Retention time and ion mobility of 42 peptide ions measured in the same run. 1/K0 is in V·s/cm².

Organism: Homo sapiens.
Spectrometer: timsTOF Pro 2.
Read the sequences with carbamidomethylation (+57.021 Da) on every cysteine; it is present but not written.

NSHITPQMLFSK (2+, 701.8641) RT 58.1 min; 1/K0 = 1.018
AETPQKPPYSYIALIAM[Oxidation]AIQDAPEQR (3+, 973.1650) RT 86.5 min; 1/K0 = 1.186
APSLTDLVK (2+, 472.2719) RT 63.0 min; 1/K0 = 0.846
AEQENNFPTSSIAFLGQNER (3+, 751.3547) RT 77.2 min; 1/K0 = 1.033
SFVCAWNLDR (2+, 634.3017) RT 68.4 min; 1/K0 = 0.943
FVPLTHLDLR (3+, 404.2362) RT 66.3 min; 1/K0 = 0.801
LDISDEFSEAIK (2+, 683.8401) RT 77.4 min; 1/K0 = 0.997
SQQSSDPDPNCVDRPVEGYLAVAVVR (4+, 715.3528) RT 75.4 min; 1/K0 = 0.959
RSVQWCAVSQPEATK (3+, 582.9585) RT 42.8 min; 1/K0 = 0.892
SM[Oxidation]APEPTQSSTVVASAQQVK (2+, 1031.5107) RT 49.8 min; 1/K0 = 1.200
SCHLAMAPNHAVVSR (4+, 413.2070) RT 34.9 min; 1/K0 = 0.834
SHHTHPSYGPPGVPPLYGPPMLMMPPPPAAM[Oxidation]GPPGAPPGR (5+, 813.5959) RT 82.9 min; 1/K0 = 0.921
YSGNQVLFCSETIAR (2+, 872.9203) RT 65.2 min; 1/K0 = 1.100
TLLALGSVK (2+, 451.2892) RT 61.2 min; 1/K0 = 0.824
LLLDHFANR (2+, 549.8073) RT 53.5 min; 1/K0 = 0.934
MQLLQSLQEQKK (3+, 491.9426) RT 54.6 min; 1/K0 = 0.822
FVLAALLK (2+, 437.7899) RT 82.2 min; 1/K0 = 0.824
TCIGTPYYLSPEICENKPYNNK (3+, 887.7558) RT 66.6 min; 1/K0 = 0.998
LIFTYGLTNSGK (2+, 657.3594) RT 70.1 min; 1/K0 = 1.037
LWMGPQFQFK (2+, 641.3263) RT 80.6 min; 1/K0 = 0.953
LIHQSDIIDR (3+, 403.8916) RT 40.7 min; 1/K0 = 0.763
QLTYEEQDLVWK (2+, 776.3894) RT 69.3 min; 1/K0 = 1.072
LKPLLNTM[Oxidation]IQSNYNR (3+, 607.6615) RT 56.0 min; 1/K0 = 0.889
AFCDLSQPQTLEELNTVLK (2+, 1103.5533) RT 89.8 min; 1/K0 = 1.290
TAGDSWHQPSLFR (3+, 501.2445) RT 57.5 min; 1/K0 = 0.825
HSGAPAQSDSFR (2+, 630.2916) RT 30.0 min; 1/K0 = 0.918
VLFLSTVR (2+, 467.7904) RT 66.4 min; 1/K0 = 0.857
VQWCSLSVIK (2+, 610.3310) RT 69.5 min; 1/K0 = 0.947
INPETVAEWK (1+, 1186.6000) RT 59.1 min; 1/K0 = 1.421
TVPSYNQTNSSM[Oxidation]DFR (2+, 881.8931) RT 45.3 min; 1/K0 = 1.096
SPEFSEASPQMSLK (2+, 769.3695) RT 59.0 min; 1/K0 = 1.104
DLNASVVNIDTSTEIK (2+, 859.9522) RT 73.9 min; 1/K0 = 1.112
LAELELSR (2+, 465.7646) RT 53.6 min; 1/K0 = 0.859
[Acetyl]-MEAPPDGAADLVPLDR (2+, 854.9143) RT 87.7 min; 1/K0 = 1.087
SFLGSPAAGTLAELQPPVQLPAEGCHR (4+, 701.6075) RT 88.2 min; 1/K0 = 0.976
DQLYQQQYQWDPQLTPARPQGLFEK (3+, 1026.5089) RT 81.5 min; 1/K0 = 1.065
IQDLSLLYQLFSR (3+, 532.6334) RT 102.5 min; 1/K0 = 0.863
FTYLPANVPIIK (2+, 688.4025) RT 81.9 min; 1/K0 = 1.006
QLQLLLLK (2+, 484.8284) RT 76.6 min; 1/K0 = 0.872
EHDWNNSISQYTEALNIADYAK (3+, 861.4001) RT 85.9 min; 1/K0 = 1.005
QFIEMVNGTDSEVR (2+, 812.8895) RT 62.6 min; 1/K0 = 1.063
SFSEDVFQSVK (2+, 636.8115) RT 65.0 min; 1/K0 = 0.998